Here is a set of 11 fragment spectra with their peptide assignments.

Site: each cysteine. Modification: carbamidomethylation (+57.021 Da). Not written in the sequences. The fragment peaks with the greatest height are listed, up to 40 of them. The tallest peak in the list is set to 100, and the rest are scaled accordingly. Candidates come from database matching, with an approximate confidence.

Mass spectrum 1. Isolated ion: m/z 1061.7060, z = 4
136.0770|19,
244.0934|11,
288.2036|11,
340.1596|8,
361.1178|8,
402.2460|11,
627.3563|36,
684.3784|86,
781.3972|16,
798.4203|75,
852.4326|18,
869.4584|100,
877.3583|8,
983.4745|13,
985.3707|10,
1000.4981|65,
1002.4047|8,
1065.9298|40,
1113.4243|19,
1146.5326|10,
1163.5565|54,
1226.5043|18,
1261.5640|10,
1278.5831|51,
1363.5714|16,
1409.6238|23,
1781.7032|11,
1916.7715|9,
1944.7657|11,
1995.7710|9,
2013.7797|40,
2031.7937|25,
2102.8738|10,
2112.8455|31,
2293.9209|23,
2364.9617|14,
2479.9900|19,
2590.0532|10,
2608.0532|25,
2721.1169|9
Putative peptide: VGDTEGECHQLHSGNCYSVYADQLNMDYMANGPQNLR, probability 99%
Intensity explained: 96%
Cleavages seen: 23 of 36
Neutral mass: 4242.795 Da
Order not fixed by the main ion series: V1-H9, S13-C16, P33-Q34, L36-R37
Explained peaks:
136.0770  Imm-Y
244.0934  int DQ
288.2036  y2+
340.1596  int PQN
361.1178  int NMD
402.2460  y3+
627.3563  y5+
684.3784  y6+
781.3972  y7-NH3+
798.4203  y7+
852.4326  y8-NH3+
869.4584  y8+
983.4745  y9-NH3+
985.3707  b9+
1000.4981  y9+
1065.9298  b19++
1113.4243  b10+
1146.5326  y10-NH3+
1163.5565  y10+
1226.5043  b11+
1261.5640  y11-NH3+
1278.5831  y11+
1363.5714  b12+
1409.6238  y12+
1781.7032  b16+
1916.7715  a17+
1944.7657  b17+
2013.7797  b18-H2O+
2031.7937  b18+
2112.8455  b19-H2O+
2293.9209  b20+
2364.9617  b21+
2479.9900  b22+
2590.0532  b23-H2O+
2608.0532  b23+
2721.1169  b24+

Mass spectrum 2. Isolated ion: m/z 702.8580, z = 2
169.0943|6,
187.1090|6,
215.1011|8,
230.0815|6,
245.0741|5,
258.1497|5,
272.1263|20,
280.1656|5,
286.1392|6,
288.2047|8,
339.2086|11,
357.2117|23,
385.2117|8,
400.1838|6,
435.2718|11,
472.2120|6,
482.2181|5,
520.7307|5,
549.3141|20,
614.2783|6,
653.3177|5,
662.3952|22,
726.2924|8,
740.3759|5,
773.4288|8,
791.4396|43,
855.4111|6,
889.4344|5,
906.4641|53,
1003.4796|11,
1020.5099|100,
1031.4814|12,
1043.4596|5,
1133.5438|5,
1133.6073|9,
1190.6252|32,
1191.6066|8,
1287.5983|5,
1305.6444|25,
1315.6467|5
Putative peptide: VDGLNDEINFLR, probability 99%
Intensity explained: 82%
Cleavages seen: 10 of 11
Neutral mass: 1403.701 Da
Order not fixed by the main ion series: L11-R12
Explained peaks:
187.1090  a2+
215.1011  b2+
272.1263  b3+
286.1392  int DGL
288.2047  y2+
357.2117  a4+
385.2117  b4+
400.1838  int DGLN
435.2718  y3+
482.2181  b5-NH3+
549.3141  y4+
614.2783  b6+
653.3177  y11++
662.3952  y5+
726.2924  b7-NH3+
773.4288  y6-H2O+
791.4396  y6+
889.4344  y7-NH3+
906.4641  y7+
1003.4796  y8-NH3+
1020.5099  y8+
1133.6073  y9+
1190.6252  y10+
1305.6444  y11+

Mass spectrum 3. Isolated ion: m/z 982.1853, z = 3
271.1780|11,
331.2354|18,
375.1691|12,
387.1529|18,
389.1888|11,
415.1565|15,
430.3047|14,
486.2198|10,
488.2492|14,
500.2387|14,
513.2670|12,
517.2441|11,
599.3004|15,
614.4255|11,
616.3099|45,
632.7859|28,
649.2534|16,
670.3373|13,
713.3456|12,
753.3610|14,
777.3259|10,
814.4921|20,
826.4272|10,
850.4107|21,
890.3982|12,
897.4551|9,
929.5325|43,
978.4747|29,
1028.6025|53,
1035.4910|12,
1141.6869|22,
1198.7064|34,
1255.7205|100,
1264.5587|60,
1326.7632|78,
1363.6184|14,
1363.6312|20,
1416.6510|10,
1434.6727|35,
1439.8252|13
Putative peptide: VAGM[Oxidation]LQSFQGNDVAAIAGGLVDAEALVALK, probability 99%
Intensity explained: 76%
Cleavages seen: 20 of 29
Neutral mass: 2943.534 Da
Order not fixed by the main ion series: V1-M4, S7-F8, N11-D12, A23-E24, A25-L26, A28-K30
Explained peaks:
331.2354  y3+
375.1691  b4+
387.1529  int DAEA
415.1565  int QGND
430.3047  y4+
488.2492  b5+
614.4255  y6+
616.3099  b6+
814.4921  y8+
850.4107  b8+
929.5325  y9+
978.4747  b9+
1028.6025  y10+
1035.4910  b10+
1141.6869  y11+
1198.7064  y12+
1255.7205  y13+
1264.5587  b12+
1326.7632  y14+
1363.6312  b13+
1416.6510  b14-H2O+
1434.6727  b14+
1439.8252  y15+

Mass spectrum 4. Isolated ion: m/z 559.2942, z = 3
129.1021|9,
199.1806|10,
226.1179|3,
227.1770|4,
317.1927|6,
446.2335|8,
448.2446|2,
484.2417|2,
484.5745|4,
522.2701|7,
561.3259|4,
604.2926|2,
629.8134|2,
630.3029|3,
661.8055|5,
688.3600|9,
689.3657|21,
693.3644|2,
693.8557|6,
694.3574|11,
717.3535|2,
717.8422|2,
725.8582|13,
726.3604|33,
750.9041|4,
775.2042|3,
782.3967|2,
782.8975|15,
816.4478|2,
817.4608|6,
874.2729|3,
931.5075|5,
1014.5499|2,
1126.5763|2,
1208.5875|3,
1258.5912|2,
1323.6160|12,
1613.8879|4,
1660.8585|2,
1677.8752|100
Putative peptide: ILKDEM[Oxidation]NKEIEAAR, probability 90%
Intensity explained: 12%
Cleavages seen: 5 of 13
Neutral mass: 1674.861 Da
Order not fixed by the main ion series: K3-N7, E9-I10, A12-R14
Explained peaks:
199.1806  a2+
227.1770  b2+
317.1927  y3+
446.2335  y4+
688.3600  y6+
816.4478  y7+

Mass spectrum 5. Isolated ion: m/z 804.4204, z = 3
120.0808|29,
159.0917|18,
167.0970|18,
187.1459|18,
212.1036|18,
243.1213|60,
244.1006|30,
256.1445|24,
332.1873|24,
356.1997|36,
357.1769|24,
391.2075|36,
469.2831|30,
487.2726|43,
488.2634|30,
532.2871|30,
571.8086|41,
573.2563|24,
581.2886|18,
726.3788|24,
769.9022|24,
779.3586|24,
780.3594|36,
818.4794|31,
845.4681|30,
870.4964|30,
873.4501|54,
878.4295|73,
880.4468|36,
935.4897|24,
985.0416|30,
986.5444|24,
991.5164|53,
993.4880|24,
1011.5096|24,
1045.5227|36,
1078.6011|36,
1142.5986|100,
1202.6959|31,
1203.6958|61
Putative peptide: NQLIEQFPGIEPWLNQIM[Oxidation]PK, probability 90%
Intensity explained: 30%
Cleavages seen: 6 of 19
Neutral mass: 2410.239 Da
Order not fixed by the main ion series: N1-L3, E5-Q6, P8-E11, P12-I17, M18-K20
Explained peaks:
120.0808  Imm-F
159.0917  Imm-W
356.1997  b3+
391.2075  y3+
469.2831  b4+
571.8086  y9++
581.2886  b5-NH3+
726.3788  b6+
769.9022  y13++
873.4501  b7+
1142.5986  y9+

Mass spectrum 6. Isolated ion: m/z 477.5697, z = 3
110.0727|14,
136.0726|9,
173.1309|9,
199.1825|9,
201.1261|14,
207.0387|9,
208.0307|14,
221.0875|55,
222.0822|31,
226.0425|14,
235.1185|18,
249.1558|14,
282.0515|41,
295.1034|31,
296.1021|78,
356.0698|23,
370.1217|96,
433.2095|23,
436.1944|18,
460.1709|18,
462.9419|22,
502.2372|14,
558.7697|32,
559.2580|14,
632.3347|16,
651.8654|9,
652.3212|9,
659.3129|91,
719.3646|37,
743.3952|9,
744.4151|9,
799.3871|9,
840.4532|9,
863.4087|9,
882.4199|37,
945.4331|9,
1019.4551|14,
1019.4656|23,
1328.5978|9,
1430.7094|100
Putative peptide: LSNPHYSPETSAK, probability 99%
Intensity explained: 40%
Cleavages seen: 7 of 12
Neutral mass: 1429.687 Da
Order not fixed by the main ion series: P8-K13
Explained peaks:
110.0727  Imm-H
173.1309  a2+
201.1261  b2+
433.2095  y8-NH3++
558.7697  y10++
632.3347  y6+
659.3129  y12++
719.3646  y7+
799.3871  b7+
882.4199  y8+
1019.4656  y9+
1430.7094  parent+

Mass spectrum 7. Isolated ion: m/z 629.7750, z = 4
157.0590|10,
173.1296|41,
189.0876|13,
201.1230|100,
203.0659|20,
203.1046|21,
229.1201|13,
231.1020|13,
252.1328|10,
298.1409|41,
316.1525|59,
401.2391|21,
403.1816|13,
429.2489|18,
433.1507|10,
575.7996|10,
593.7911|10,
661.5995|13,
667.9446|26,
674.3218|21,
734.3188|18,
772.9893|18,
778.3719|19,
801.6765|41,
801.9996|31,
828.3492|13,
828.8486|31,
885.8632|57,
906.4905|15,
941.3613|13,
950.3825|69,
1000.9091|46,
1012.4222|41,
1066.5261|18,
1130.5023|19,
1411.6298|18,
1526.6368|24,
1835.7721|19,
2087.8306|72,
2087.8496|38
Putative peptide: LSDLSTEDEDSGHCKM[Oxidation]NRYDK, probability 99%
Intensity explained: 67%
Cleavages seen: 11 of 20
Neutral mass: 2515.071 Da
Order not fixed by the main ion series: S11-H13, C14-K21
Explained peaks:
173.1296  a2+
189.0876  int ST
201.1230  b2+
203.0659  int SD
229.1201  int DL
298.1409  b3-H2O+
316.1525  b3+
403.1816  int SDLS
734.3188  y18+++
801.6765  y20+++
828.3492  y13++
828.8486  b15-H2O++
885.8632  y14++
941.3613  y15-H2O++
950.3825  y15++
1000.9091  y16++
1130.5023  y8+
1411.6298  y11+
1526.6368  y12+
1835.7721  y15-CH4SO+
2087.8306  y17+

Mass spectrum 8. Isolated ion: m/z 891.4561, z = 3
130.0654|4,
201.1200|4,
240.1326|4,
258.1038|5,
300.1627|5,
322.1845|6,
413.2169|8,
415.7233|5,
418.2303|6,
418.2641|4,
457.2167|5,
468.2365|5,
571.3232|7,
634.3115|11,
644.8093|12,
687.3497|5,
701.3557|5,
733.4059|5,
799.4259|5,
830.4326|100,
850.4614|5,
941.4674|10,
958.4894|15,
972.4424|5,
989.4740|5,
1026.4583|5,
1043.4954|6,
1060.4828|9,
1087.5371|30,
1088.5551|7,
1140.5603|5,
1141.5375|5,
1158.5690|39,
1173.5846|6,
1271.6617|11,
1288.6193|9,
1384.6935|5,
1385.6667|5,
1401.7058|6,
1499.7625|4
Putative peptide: QKEVNENFAIDLIAEQPVSEVGSR, probability 90%
Intensity explained: 76%
Cleavages seen: 10 of 23
Neutral mass: 2671.346 Da
Order not fixed by the main ion series: Q1-N5, E6-F8, A9-I10, P17-V18, S19-R24
Explained peaks:
240.1326  b2-NH3+
300.1627  b5++
415.7233  y8++
468.2365  b4-NH3+
634.3115  y6+
644.8093  b11++
701.3557  b12++
830.4326  y8+
941.4674  y9-NH3+
958.4894  y9+
972.4424  b8-NH3+
989.4740  b8+
1043.4954  b9-NH3+
1087.5371  y10+
1140.5603  y11-H2O+
1141.5375  y11-NH3+
1158.5690  y11+
1173.5846  b10+
1271.6617  y12+
1288.6193  b11+
1384.6935  b12-NH3+
1401.7058  b12+
1499.7625  y14+

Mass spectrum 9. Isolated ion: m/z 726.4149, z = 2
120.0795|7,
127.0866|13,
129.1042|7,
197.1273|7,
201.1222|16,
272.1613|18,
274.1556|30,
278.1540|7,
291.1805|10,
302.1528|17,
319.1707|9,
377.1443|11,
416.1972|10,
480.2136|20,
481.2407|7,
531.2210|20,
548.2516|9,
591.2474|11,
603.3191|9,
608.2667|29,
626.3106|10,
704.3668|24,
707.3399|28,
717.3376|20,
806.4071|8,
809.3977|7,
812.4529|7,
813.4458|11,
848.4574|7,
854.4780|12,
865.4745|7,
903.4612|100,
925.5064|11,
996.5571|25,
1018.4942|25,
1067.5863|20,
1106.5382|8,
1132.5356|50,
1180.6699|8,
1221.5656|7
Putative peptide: SLALAAAAEHKLEK, probability 90%
Intensity explained: 18%
Cleavages seen: 6 of 13
Neutral mass: 1450.815 Da
Order not fixed by the main ion series: S1-L2, A8-K14
Explained peaks:
129.1042  y1-H2O+
201.1222  b2+
272.1613  b3+
854.4780  y7+
925.5064  y8+
996.5571  y9+
1067.5863  y10+
1180.6699  y11+

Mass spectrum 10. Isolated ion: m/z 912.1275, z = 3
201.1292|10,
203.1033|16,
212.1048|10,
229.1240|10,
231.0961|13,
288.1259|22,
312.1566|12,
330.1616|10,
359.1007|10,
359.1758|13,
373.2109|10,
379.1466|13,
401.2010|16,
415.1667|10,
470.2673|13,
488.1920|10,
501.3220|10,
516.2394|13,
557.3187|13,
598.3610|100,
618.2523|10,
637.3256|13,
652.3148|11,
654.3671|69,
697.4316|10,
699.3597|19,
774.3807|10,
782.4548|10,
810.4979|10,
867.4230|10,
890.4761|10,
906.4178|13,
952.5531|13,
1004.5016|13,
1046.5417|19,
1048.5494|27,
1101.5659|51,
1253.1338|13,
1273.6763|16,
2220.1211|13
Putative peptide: TEGIDPDQAEDHQVFEILVPPLGSK, probability 90%
Intensity explained: 39%
Cleavages seen: 8 of 24
Neutral mass: 2733.361 Da
Order not fixed by the main ion series: T1-E2, P6-D11, H12-I17, P20-K25
Explained peaks:
203.1033  a2+
231.0961  b2+
288.1259  b3+
373.2109  a4+
401.2010  b4+
516.2394  b5+
598.3610  y6+
697.4316  y7+
782.4548  y14++
810.4979  y8+
1101.5659  y20-NH3++

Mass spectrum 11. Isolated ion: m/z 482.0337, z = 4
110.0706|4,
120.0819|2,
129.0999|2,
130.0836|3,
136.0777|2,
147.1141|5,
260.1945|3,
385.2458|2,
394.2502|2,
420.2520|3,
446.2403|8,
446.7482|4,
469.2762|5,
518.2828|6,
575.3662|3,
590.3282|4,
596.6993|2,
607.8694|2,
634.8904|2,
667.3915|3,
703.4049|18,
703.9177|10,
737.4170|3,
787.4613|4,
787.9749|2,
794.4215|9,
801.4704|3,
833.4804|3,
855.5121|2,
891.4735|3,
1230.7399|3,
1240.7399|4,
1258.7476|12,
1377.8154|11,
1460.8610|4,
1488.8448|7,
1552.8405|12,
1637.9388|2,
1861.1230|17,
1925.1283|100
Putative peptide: HLRPVIRPTTSFM[Oxidation]IIK, probability 90%
Intensity explained: 64%
Cleavages seen: 6 of 15
Neutral mass: 1924.106 Da
Order not fixed by the main ion series: L2-S11
Explained peaks:
110.0706  Imm-H
120.0819  Imm-F
147.1141  y1+
260.1945  y2+
420.2520  b11+++
469.2762  b12+++
518.2828  b13+++
596.6993  y15+++
667.3915  y5+
703.4049  b12++
833.4804  b14++
1240.7399  b11-H2O+
1258.7476  b11+
1488.8448  b13-CH4SO+
1552.8405  b13+
1925.1283  parent+

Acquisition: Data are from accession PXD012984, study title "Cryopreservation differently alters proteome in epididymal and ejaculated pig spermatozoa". Source organism: Sus scrofa domesticus. The study compares the proteome of fresh and frozen-thawed boar spermatozoa taken from the cauda epididymis and from the ejaculate of the same boars, which differ in how well they survive freezing. Four sperm sources (fresh and frozen-thawed, epididymal and ejaculated) were quantified by SWATH with three technical replicates each. Sperm pellets extracted in urea/thiourea/CHAPS buffer, cleaned by 1D SDS-PAGE, in-gel trypsin digestion; nanoLC C18 180 min gradient on TripleTOF 5600, data-dependent acquisition for the spectral library and SWATH for quantification. Recorded for this sample: material: spermatozoa. The proteins had been digested by trypsin. The instrument used was TripleTOF 5600.